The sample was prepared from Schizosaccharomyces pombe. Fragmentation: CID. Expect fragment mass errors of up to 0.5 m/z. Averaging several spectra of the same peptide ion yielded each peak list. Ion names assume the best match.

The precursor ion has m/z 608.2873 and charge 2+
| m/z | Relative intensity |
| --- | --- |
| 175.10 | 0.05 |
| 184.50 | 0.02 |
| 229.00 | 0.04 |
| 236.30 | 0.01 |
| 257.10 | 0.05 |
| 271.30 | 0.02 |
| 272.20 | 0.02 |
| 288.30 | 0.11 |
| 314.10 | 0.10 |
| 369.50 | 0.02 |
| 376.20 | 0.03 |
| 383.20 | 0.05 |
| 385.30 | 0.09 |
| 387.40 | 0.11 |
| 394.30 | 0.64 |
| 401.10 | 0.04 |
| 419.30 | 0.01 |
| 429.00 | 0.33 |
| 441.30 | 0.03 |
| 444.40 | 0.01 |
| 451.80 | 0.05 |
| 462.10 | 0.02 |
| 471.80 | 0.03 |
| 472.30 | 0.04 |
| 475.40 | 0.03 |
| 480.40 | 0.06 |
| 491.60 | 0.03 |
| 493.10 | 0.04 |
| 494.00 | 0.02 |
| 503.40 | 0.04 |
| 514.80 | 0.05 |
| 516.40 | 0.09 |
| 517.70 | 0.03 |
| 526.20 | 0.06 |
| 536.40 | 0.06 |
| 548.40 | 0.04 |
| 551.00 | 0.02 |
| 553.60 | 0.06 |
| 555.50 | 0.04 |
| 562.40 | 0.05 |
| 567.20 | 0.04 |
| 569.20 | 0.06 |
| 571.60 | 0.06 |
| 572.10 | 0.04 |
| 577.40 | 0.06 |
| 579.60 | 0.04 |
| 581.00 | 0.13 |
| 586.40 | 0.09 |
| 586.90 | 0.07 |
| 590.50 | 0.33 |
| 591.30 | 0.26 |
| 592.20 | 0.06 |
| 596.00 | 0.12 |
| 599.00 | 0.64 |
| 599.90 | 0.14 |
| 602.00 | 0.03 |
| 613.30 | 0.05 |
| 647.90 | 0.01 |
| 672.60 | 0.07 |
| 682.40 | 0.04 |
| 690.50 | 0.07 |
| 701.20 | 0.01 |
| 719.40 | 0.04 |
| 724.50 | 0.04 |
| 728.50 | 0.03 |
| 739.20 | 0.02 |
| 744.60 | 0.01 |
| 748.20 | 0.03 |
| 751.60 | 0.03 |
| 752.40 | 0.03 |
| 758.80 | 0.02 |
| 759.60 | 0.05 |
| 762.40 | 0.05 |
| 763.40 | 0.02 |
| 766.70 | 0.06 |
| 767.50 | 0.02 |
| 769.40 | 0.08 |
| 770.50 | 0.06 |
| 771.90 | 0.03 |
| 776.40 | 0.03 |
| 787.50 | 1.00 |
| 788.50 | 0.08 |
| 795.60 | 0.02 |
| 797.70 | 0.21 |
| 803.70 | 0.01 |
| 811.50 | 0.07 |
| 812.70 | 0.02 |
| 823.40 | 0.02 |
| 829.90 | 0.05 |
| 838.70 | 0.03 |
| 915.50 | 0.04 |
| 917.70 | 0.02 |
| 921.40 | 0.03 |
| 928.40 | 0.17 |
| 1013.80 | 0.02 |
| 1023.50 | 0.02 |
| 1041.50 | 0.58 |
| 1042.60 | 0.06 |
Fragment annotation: y(1) +R at 175.10 | y(2) +I at 288.30 | y(3) +V at 387.40 | y(4) +E at 516.40 | y(6) +SS at 690.50 | y(7) +P at 787.50 | y(7)^2 at 394.30 | b(2) +C(pyrocam)L at 257.10 | b(3) +G at 314.10 | b(5) +DP at 526.20 | b(6) +S at 613.30 | b(9) +SEV at 928.40 | b(10) +I at 1041.50 | y(5)-NH3 at 586.40 | y(7)-H2O^2 at 385.30 | b(7)-H2O at 682.40 | b(10)-H2O at 1023.50 | precursor-H2O^2 at 599.00 | y(7) 13C at 788.50 | b(10) 13C at 1042.60
Possible identities: {"C(pyrocam)LGDPSSEVIR": "99%"}
Modified residues: cyclised carbamidomethylation on C1 | Calculated mass: 1214.5601 Da | Backbone bonds with an ion: 9 of 10 | Protein: eIF-2-alpha kinase activator gcn1 (gcn1, Q10105) | Organism: Schizosaccharomyces pombe